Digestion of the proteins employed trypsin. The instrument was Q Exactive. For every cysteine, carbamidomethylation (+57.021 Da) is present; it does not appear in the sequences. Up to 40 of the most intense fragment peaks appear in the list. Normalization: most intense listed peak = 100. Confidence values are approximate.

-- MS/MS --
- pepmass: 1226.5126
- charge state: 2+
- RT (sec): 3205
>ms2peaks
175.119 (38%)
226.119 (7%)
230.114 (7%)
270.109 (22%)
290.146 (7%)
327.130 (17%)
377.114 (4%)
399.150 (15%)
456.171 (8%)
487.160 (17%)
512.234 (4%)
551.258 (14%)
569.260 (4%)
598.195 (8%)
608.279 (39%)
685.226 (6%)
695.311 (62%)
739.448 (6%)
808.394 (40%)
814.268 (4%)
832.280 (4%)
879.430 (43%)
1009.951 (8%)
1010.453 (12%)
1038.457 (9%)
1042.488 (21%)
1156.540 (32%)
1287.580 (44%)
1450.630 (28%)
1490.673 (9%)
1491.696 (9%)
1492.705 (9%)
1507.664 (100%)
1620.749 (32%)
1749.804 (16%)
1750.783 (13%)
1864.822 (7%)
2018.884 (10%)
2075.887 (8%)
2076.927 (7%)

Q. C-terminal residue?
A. Residue: arginine (R).

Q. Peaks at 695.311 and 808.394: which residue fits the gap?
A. Observed difference: 113.083. Matching residue: leucine or isoleucine (L/I). Residue mass: 113.084.

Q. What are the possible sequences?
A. SECGPGDELGYMNYALSGGGFDR (near certain)

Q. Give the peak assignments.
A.
y1	175.119
int. PGD	270.109
y2	290.146
int. GPGD	327.130
b3	377.114
int. PGDE	399.150
int. PGDEL	512.234
y5	551.258
int. PGDELG	569.260
y6	608.279
b7-H2O	685.226
y7	695.311
y8	808.394
b8-H2O	814.268
b8	832.280
y9	879.430
y19++	1009.951
y19++ 13C	1010.453
y20++	1038.457
y10	1042.488
y11	1156.540
y12	1287.580
y13	1450.630
y14	1507.664
y15	1620.749
y16	1749.804
y17	1864.822
y19	2018.884